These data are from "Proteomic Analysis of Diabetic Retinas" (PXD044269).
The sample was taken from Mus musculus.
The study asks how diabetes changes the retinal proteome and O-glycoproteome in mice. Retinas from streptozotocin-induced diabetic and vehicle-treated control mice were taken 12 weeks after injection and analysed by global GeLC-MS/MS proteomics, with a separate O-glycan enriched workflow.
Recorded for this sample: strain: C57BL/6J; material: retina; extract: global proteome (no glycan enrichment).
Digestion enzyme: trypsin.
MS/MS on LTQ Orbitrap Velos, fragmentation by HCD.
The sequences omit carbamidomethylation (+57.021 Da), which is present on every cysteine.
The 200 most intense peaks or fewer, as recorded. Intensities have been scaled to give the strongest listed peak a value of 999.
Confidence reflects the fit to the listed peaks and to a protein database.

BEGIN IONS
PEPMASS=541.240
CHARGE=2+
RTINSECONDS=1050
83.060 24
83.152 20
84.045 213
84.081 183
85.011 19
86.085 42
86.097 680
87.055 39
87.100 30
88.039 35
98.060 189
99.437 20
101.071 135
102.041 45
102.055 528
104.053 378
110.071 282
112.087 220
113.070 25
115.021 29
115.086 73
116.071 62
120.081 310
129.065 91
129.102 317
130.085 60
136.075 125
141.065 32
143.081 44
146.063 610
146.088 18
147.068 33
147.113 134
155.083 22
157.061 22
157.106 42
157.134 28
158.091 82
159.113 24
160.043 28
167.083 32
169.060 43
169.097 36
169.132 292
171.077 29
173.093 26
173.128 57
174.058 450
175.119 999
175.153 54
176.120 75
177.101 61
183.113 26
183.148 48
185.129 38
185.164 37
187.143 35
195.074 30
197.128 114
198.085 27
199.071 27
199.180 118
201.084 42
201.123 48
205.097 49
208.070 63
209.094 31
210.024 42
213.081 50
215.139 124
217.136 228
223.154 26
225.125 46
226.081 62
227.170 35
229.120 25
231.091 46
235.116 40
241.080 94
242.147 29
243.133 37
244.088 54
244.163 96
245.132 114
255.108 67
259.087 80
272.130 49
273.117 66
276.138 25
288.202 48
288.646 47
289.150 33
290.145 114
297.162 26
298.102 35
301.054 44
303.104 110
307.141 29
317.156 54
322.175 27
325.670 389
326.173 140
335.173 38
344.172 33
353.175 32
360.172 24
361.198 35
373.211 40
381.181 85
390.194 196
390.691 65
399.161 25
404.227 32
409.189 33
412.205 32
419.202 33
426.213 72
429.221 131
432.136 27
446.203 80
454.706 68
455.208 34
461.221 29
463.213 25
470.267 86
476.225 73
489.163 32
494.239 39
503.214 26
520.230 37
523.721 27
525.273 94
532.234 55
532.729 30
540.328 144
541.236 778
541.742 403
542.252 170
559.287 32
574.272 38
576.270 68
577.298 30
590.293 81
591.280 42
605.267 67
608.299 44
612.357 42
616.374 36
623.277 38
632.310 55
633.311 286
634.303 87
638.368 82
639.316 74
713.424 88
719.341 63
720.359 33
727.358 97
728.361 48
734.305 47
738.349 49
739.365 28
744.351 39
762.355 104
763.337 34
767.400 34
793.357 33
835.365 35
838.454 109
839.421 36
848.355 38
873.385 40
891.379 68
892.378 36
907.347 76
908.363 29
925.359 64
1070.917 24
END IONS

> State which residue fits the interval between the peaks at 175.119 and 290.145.
gap=115.026; residue=aspartate (D); residue mass=115.027

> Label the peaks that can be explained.
| m/z | ion |
|---|---|
| 175.12 | y1 +R |
| 290.15 | y2 +D |
| 297.16 | y4++ +FR |
| 325.67 | y5++ +G |
| 390.19 | y6++ +E |
| 454.71 | y7++ +E |
| 174.06 | b1 +[+42.0106]-M |
| 303.10 | b2 +E |
| 432.14 | b3 +E |
| 489.16 | b4 +G |
| 907.35 | b7 +FRD |
| 158.09 | y1-NH3 |
| 272.13 | y2-H2O |
| 273.12 | y2-NH3 |
| 429.22 | y3-NH3 |
| 288.65 | y4-NH3++ |
| 633.31 | y5-NH3 |
| 317.16 | y5-NH3++ |
| 762.36 | y6-NH3 |
| 381.18 | y6-H2O++ |
| 891.38 | y7-NH3 |
| 446.20 | y7-NH3++ |
| 146.06 | a1 |
| 532.23 | prec-H2O++ |
| 532.73 | prec-NH3++ |
| 541.24 | prec++ |
| 361.20 | GFR internal |
| 419.20 | FRD internal |
| 476.23 | GFRD internal |
| 84.05 | immonium E-H2O |
| 88.04 | immonium D |
| 102.06 | immonium E |
| 104.05 | immonium M |
| 112.09 | immonium R-NH3 |
| 120.08 | immonium F |
| 147.07 | a1 isotope |
| 176.12 | y1 isotope |
| 289.15 | y4-NH3++ isotope |
| 326.17 | y5++ isotope |
| 455.21 | y7++ isotope |
| 541.74 | prec++ isotope |
| 892.38 | y7-NH3 isotope |

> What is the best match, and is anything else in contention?
[+42.0106]-MEEGFRDR
Match confidence: confident, 98%